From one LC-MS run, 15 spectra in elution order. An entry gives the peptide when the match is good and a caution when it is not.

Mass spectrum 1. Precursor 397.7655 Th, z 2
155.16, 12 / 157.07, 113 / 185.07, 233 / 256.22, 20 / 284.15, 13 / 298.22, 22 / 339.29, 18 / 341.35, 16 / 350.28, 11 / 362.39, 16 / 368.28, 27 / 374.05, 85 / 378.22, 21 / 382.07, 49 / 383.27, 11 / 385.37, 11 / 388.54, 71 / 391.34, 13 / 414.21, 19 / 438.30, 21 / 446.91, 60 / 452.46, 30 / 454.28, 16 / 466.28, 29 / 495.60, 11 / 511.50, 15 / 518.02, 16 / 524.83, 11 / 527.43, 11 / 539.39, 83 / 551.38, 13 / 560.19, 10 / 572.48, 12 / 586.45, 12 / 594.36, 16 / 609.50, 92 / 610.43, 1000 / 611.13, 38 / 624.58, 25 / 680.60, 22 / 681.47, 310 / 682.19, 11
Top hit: IAASLALK(+8.01) [very high, 99%]
Theoretical neutral mass: 793.5153 Da; Share of listed intensity explained: 68%; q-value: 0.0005; From protein: Elongation factor G (fusA, A6QEJ9); Location: 583-590
Interpreted peaks:
452.46 y4
539.39 y5
610.43 y6
681.47 y7
185.07 b2
256.22 b3
438.30 b5-H2O
157.07 a2

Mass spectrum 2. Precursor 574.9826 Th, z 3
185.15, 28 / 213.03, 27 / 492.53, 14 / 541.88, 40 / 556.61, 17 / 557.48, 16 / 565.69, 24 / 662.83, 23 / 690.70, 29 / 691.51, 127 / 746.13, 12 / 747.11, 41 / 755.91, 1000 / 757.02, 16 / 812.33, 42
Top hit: VIEGNSGLFVAMPSK(+8.01)R(+10.01) [high, 90%]
Theoretical neutral mass: 1721.9253 Da; Share of listed intensity explained: 87%; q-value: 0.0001; From protein: Putative septation protein SpoVG (spoVG, A6QEF1); Location: 36-51
Interpreted peaks:
662.83 y12(2+)
691.51 y13(2+)
755.91 y14(2+)
812.33 y15(2+)
213.03 b2
747.11 y14-H2O(2+)

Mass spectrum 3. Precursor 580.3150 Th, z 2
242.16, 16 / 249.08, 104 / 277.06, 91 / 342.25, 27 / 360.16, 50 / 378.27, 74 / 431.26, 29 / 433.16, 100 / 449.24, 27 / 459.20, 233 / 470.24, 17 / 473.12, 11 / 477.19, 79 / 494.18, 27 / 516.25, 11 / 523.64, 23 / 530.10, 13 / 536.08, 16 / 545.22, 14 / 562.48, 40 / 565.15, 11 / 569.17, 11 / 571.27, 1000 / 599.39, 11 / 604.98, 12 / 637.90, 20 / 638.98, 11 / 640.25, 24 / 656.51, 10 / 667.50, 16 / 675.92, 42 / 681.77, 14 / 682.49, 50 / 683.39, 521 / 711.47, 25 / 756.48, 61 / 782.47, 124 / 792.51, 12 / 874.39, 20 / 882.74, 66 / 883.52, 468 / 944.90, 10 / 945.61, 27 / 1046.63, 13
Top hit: LYTVPWGTSK(+8.01) [very high, 99%]
Theoretical neutral mass: 1158.6165 Da; Share of listed intensity explained: 81%; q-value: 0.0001
Interpreted peaks:
242.16 y2
683.39 y6
342.25 y6(2+)
782.47 y7
883.52 y8
277.06 b2
378.27 b3
477.19 b4
433.16 y8-H2O(2+)
360.16 b3-H2O
459.20 b4-H2O
249.08 a2
449.24 a4
571.27 prec-H2O(2+)

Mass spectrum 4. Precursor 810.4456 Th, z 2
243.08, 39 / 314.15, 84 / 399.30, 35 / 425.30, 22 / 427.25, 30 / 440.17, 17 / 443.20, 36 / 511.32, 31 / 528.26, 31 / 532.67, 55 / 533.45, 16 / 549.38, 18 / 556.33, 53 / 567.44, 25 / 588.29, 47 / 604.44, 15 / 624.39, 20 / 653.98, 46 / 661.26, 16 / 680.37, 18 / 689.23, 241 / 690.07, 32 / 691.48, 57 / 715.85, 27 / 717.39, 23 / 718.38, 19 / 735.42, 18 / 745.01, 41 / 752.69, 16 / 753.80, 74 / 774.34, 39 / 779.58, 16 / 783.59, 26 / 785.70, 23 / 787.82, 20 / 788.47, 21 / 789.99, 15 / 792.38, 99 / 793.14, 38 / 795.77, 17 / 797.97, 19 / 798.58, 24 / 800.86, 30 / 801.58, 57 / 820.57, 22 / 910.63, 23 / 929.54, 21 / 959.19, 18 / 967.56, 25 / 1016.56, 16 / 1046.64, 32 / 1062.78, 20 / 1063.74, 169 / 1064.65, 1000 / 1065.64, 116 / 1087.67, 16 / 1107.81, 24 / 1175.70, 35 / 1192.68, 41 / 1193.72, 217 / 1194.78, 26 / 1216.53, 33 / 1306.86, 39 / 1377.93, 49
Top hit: LEALEPFESAEIK(+8.01)K(+8.01) [very high, 99%]
Theoretical neutral mass: 1618.8789 Da; Share of listed intensity explained: 65%; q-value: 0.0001; From protein: Glutamate--tRNA ligase (gltX, A6QEI0); Location: 418-431
Interpreted peaks:
604.44 y5
691.48 y6
820.57 y7
967.56 y8
1064.65 y9
1193.72 y10
1306.86 y11
653.98 y11(2+)
1377.93 y12
689.23 y12(2+)
243.08 b2
314.15 b3
427.25 b4
556.33 b5
929.54 b8
1016.56 b9
1087.67 b10
1216.53 b11
1046.64 y9-H2O
1175.70 y10-H2O
399.30 a4
528.26 a5
801.58 prec-H2O(2+)
1065.64 y9+i
1194.78 y10+i

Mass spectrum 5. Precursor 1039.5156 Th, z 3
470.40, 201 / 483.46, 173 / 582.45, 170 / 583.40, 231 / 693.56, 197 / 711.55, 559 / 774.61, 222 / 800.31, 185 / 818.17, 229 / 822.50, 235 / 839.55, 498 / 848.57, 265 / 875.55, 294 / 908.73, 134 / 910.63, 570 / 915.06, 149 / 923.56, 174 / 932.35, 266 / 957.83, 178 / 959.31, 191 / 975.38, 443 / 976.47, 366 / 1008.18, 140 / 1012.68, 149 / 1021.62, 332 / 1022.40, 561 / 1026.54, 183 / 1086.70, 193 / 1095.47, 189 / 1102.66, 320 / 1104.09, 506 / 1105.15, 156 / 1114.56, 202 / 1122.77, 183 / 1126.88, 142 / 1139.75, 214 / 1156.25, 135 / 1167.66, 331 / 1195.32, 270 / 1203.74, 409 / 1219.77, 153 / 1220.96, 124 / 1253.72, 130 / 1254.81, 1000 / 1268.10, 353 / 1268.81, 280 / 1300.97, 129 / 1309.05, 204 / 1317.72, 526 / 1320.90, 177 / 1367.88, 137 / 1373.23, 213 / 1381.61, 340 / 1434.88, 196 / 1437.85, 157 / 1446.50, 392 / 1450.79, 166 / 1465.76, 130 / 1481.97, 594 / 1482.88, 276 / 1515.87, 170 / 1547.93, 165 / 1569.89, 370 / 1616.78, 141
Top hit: AQQAAIK(+8.01)EEASANNLSDISQEAQEVQEAK(+8.01) [very high, 99%]
Theoretical neutral mass: 3115.5240 Da; Share of listed intensity explained: 63%; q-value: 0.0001; From protein: Uncharacterized protein (NWMN_1631, A0A0H3KH29); Location: 261-289
Interpreted peaks:
483.46 y4
582.45 y5
711.55 y6
839.55 y7
910.63 y8
1167.66 y10
1254.81 y11
1367.88 y12
1482.88 y13
1569.89 y14
470.40 b5
583.40 b6
848.57 b8
1320.90 b13
1434.88 b14
1547.93 b15
774.61 b15(2+)
818.17 b16(2+)
875.55 b17(2+)
932.35 b18(2+)
975.38 b19(2+)
1104.09 b21(2+)
1139.75 b22(2+)
1203.74 b23(2+)
1317.72 b25(2+)
1381.61 b26(2+)
1446.50 b27(2+)
1481.97 b28(2+)
822.50 y7-NH3
1021.62 y9-H2O
1268.10 b24(2+) or y23(2+)

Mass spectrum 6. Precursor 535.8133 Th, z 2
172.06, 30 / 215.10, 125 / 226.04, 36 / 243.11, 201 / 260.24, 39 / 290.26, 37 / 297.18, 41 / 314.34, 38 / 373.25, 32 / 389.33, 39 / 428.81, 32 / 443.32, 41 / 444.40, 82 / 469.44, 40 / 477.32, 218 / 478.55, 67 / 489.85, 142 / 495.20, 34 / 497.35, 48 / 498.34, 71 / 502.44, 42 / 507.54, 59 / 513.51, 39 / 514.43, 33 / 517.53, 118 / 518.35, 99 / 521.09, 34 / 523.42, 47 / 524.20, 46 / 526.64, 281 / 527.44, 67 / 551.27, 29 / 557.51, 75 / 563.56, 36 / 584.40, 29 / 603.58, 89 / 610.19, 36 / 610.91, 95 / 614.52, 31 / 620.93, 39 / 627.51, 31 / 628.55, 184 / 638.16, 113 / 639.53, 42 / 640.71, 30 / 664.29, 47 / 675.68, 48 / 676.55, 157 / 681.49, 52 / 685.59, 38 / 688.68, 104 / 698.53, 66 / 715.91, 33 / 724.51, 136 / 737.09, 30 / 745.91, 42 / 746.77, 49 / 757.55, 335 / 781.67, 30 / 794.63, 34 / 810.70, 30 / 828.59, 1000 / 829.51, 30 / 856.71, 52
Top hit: (+57.02)-NAAEAIAILK [low, 50%]; or something else [low, 50%]
Interpreted peaks:
260.24 y2
444.40 y4
557.51 y5
628.55 y6
757.55 y7
828.59 y8
172.06 b1
243.11 b2
443.32 b4
627.51 b6
698.53 b7
297.18 b3-NH3
497.35 b5-NH3
681.49 b7-NH3
215.10 a2
526.64 prec-H2O(2+)
829.51 y8+i

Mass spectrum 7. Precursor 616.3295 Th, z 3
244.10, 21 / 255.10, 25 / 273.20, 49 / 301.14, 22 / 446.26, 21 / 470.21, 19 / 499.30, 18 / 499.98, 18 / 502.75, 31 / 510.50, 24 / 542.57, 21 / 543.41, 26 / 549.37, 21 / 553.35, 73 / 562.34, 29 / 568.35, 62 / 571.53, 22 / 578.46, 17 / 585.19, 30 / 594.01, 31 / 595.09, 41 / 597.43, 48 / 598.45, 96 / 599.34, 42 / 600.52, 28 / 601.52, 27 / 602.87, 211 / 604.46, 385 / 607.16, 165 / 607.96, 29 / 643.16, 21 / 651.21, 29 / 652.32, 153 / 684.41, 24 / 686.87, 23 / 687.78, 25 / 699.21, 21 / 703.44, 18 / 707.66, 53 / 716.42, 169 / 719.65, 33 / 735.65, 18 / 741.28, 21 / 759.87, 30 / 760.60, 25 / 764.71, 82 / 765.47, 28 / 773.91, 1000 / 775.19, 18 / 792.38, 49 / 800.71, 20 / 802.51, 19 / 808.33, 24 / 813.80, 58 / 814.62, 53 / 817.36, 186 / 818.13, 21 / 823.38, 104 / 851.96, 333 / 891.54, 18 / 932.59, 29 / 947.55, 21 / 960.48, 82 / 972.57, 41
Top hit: GSGVDQVVTIVGHGAESVK(+8.01) [very high, 99%]
Theoretical neutral mass: 1845.9676 Da; Share of listed intensity explained: 52%; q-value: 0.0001; From protein: Bifunctional protein GlmU (glmU, Q99WA4); Location: 42-60
Interpreted peaks:
598.45 y6
792.38 y8
891.54 y9
446.26 y9(2+)
502.75 y10(2+)
553.35 y11(2+)
602.87 y12(2+)
652.32 y13(2+)
716.42 y14(2+)
773.91 y15(2+)
823.38 y16(2+)
851.96 y17(2+)
301.14 b4
643.16 b7
599.34 y6+i

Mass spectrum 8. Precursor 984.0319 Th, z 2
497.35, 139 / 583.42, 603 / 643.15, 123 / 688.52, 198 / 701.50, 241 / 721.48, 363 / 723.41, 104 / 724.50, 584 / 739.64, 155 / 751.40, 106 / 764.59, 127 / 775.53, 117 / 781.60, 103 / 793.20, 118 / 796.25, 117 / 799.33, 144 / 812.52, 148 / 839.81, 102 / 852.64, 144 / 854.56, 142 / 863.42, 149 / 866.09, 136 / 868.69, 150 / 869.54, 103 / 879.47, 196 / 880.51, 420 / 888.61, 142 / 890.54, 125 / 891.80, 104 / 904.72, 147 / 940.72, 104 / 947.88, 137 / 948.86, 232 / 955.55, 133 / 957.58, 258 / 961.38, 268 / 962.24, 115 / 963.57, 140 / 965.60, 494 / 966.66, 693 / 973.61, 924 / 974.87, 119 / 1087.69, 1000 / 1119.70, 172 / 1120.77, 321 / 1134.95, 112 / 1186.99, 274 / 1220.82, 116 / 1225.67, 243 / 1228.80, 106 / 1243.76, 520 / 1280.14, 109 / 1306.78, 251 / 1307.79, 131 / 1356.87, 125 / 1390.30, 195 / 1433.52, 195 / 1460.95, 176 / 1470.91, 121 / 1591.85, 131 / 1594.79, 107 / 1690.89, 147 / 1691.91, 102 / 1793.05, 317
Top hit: none found

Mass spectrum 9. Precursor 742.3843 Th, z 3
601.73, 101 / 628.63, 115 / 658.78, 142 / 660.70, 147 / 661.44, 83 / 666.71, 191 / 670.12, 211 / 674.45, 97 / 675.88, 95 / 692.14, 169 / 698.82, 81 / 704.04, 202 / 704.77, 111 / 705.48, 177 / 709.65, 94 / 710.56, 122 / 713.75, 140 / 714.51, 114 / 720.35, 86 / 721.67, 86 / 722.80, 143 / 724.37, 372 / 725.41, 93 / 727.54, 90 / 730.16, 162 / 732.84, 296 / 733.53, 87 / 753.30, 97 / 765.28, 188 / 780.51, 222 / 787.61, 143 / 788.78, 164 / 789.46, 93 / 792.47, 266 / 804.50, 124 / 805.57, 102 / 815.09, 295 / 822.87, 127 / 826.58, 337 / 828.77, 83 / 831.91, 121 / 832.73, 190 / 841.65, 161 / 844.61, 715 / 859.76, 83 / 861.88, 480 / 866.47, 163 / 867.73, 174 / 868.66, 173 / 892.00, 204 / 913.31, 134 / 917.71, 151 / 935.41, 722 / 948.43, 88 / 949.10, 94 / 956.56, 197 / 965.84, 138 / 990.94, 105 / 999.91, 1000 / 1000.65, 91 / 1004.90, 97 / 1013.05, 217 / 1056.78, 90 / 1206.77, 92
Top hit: LLEFYDQNPDFIQPPSR(+10.01)K(+8.01) [very high, 99%]
Theoretical neutral mass: 2224.1283 Da; Share of listed intensity explained: 27%; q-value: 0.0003; From protein: Methionine--tRNA ligase (metG, P67578); Location: 181-198
Interpreted peaks:
658.78 y11(2+)
722.80 y12(2+)
780.51 y13(2+)
861.88 y14(2+)
935.41 y15(2+)
999.91 y16(2+)
1056.78 y17(2+)
826.58 y7-NH3

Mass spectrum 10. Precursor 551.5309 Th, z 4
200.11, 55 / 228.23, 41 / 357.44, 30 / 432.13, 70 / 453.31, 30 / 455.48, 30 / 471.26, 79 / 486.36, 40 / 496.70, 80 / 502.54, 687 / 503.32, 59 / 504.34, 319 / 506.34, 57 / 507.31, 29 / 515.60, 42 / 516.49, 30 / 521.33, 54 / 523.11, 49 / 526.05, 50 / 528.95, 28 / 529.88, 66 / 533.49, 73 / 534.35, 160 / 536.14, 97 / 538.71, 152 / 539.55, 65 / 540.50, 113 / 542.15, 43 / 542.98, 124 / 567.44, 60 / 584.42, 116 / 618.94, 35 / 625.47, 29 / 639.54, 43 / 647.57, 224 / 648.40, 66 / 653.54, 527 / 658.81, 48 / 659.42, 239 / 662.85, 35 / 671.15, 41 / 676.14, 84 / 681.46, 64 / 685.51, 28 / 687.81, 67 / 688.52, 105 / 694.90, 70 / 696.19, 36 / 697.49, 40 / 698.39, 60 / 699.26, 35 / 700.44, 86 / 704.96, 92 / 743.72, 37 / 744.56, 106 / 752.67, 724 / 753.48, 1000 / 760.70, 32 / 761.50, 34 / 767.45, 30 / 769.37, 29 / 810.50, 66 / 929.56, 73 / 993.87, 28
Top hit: NIENLNPGDSVDHFFLVHK(+8.01) [very high, 99%]
Theoretical neutral mass: 2202.0949 Da; Share of listed intensity explained: 51%; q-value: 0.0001; From protein: Cmp binding factor 1 (NWMN_1734, A0A0H3KHB0); Location: 3-21
Interpreted peaks:
504.34 y4
618.94 y10(2+)
676.14 y11(2+)
704.96 y12(2+)
753.48 y13(2+)
502.54 y13(3+)
810.50 y14(2+)
659.42 y17(3+)
228.23 b2
471.26 b4
584.42 b5
698.39 b6
486.36 y4-H2O
744.56 y13-H2O(2+)
653.54 y17-H2O(3+)
453.31 b4-H2O
200.11 a2
699.26 b6+i

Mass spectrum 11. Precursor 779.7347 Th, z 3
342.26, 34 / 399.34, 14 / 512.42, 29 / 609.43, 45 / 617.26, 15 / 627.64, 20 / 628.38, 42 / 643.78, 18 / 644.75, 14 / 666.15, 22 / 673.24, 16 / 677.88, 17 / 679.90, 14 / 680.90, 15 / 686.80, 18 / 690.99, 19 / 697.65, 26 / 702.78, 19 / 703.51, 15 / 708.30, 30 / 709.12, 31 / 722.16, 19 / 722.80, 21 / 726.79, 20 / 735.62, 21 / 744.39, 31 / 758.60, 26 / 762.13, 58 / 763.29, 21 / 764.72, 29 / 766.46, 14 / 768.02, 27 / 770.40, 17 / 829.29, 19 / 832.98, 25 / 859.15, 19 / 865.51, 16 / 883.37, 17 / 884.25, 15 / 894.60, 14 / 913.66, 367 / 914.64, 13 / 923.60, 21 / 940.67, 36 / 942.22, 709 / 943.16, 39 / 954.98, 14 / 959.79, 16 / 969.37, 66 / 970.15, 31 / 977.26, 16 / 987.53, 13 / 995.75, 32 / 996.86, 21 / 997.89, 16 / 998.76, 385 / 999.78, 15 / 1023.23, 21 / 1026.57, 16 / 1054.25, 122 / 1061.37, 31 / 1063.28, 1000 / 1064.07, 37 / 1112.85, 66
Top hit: IVEIGPAEEIYQNPLHDYTK(+8.01) [very high, 99%]
Theoretical neutral mass: 2336.1780 Da; Share of listed intensity explained: 70%; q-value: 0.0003; From protein: Oligopeptide ABC transporter, ATP-binding protein (oppF, A0A0H3KBU5); Location: 232-251
Interpreted peaks:
995.75 y8
913.66 y15(2+)
942.22 y16(2+)
998.76 y17(2+)
1063.28 y18(2+)
1112.85 y19(2+)
342.26 b3
512.42 b5
609.43 b6
1054.25 y18-H2O(2+)
996.86 y8+i

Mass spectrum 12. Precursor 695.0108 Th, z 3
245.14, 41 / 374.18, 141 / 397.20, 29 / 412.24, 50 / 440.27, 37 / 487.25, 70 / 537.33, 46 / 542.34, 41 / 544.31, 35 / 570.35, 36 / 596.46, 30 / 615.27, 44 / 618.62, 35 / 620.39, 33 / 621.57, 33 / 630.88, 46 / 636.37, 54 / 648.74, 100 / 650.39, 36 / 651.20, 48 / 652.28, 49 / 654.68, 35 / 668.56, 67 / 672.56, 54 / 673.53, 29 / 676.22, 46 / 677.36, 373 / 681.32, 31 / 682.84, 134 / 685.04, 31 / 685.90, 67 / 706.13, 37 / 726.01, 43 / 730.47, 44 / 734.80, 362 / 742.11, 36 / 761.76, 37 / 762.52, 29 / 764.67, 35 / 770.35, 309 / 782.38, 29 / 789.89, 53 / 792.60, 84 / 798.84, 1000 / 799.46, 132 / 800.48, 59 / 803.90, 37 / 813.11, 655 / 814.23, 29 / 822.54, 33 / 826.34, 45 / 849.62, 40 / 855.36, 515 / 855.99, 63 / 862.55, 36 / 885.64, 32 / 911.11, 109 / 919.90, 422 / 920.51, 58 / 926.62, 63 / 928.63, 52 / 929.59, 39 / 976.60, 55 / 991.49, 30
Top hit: MLELGADGPSFDTIVASGHR(+10.01) [very high, 99%]
Theoretical neutral mass: 2082.0080 Da; Share of listed intensity explained: 57%; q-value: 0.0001; From protein: Proline dipeptidase (NWMN_1434, A0A0H3KCW8); Location: 170-189
Interpreted peaks:
537.33 y5
636.37 y6
648.74 y12(2+)
677.36 y13(2+)
734.80 y14(2+)
770.35 y15(2+)
798.84 y16(2+)
855.36 y17(2+)
919.90 y18(2+)
976.60 y19(2+)
245.14 b2
374.18 b3
487.25 b4
544.31 b5
615.27 b6
730.47 b7
911.11 y18-H2O(2+)

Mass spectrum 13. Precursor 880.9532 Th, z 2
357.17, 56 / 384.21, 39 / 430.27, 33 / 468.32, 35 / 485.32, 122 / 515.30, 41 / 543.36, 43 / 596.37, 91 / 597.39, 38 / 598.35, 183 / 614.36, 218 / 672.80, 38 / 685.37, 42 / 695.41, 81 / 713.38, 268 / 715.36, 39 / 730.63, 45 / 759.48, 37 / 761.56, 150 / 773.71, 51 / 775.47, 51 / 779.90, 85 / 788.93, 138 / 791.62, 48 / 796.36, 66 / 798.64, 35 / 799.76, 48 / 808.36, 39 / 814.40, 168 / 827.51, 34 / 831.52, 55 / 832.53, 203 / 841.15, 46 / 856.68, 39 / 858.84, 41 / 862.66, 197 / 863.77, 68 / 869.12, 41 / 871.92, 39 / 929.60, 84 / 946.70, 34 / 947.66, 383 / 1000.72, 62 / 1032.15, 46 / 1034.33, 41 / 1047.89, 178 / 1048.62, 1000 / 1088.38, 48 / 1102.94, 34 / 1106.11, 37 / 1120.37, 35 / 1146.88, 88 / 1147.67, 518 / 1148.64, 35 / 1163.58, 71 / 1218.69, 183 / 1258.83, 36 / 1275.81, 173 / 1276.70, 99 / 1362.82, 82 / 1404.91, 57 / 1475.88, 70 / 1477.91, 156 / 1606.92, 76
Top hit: ALVDSGAVTDAYIQAMK(+8.01) [very high, 99%]
Theoretical neutral mass: 1759.8906 Da; Share of listed intensity explained: 74%; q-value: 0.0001; From protein: Mannitol-specific phosphotransferase enzyme IIA component (mtlF, P0A0D7); Location: 29-45
Interpreted peaks:
357.17 y3
485.32 y4
598.35 y5
761.56 y6
832.53 y7
947.66 y8
1048.62 y9
1147.67 y10
1218.69 y11
1275.81 y12
1362.82 y13
1477.91 y14
788.93 y15(2+)
543.36 b6
614.36 b7
713.38 b8
929.60 b10
1000.72 b11
1163.58 b12
1404.91 b14
1475.88 b15
1606.92 b16
779.90 y15-H2O(2+)
596.37 b7-H2O
695.41 b8-H2O
796.36 b9-H2O
515.30 a6
685.37 a8
814.40 b9 or y7-H2O
597.39 b7-H2O+i
1148.64 y10+i

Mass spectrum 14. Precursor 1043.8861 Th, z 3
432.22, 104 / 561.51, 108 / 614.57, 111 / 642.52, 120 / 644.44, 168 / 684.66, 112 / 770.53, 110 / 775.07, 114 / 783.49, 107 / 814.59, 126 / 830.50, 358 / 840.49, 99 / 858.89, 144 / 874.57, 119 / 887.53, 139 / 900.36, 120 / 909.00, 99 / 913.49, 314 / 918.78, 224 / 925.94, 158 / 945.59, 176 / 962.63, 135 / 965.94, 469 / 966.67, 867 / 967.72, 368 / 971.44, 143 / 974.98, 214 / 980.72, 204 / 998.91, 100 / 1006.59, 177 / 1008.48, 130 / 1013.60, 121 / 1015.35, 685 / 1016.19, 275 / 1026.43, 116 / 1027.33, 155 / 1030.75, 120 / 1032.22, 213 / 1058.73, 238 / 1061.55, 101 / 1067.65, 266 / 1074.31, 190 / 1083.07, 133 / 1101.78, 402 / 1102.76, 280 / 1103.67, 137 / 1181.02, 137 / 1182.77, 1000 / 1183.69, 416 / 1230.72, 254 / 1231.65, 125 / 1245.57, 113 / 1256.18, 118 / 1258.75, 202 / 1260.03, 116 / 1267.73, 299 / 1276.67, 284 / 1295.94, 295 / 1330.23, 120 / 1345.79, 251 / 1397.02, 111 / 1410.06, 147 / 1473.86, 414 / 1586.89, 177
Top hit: INHTIPVVNIPVGYSETIDTPVQTLDQR(+10.01) [high, 90%]
Theoretical neutral mass: 3128.6381 Da; Share of listed intensity explained: 38%; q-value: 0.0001; From protein: Glycosyl transferase, group 1 family protein (NWMN_0527, A0A0H3KB58); Location: 293-320
Interpreted peaks:
642.52 y5
770.53 y6
966.67 y8
1067.65 y9
1182.77 y10
1015.35 y18(2+)
874.57 b8
1101.78 b10
974.98 b18(2+)
1032.22 b19(2+)
1181.02 b22(2+)
561.51 b5-H2O
967.72 y8+i
1102.76 b10+i
1183.69 y10+i

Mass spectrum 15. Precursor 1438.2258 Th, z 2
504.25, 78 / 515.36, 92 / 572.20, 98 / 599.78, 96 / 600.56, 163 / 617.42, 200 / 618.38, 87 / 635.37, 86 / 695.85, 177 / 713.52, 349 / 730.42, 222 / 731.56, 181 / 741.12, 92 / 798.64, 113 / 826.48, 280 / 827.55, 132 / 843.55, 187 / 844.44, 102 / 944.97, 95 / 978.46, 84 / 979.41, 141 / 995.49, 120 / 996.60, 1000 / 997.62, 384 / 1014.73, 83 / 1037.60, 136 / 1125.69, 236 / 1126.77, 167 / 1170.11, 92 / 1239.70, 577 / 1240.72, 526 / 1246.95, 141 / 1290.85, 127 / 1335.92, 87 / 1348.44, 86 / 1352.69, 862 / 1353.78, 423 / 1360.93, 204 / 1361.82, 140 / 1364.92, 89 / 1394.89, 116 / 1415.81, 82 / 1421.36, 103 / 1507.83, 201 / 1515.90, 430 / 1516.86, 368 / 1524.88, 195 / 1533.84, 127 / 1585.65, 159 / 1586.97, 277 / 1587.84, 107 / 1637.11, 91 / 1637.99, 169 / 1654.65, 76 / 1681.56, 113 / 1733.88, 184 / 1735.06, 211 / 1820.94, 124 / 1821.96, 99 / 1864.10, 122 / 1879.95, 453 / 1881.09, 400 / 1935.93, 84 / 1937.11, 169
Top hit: IIFNEIIPDSFAYINEPTQENLER(+10.01) [very high, 99%]
Theoretical neutral mass: 2874.4315 Da; Share of listed intensity explained: 70%; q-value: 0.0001
Interpreted peaks:
798.64 y6
996.60 y8
1239.70 y10
1352.69 y11
1515.90 y12
1586.97 y13
1733.88 y14
1820.94 y15
1935.93 y16
617.42 b5
730.42 b6
843.55 b7
1360.93 b12
1637.11 b14
1879.95 b16
600.56 b5-NH3
713.52 b6-NH3
826.48 b7-NH3
1037.60 b9-H2O
1125.69 y9 or b10-NH3
618.38 b5+i
827.55 b7-NH3+i
844.44 b7+i
997.62 y8+i
1240.72 y10+i
1353.78 y11+i
1361.82 b12+i
1516.86 y12+i
1587.84 y13+i
1735.06 y14+i
1821.96 y15+i
1881.09 b16+i

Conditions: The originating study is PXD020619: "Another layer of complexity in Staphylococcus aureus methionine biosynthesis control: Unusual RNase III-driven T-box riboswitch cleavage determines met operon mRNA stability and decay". The sample is from Staphylococcus aureus subsp. aureus str. Newman. Proteolysis was carried out with trypsin. The data were collected using CID fragmentation. Expect fragment mass errors of up to 0.5 m/z.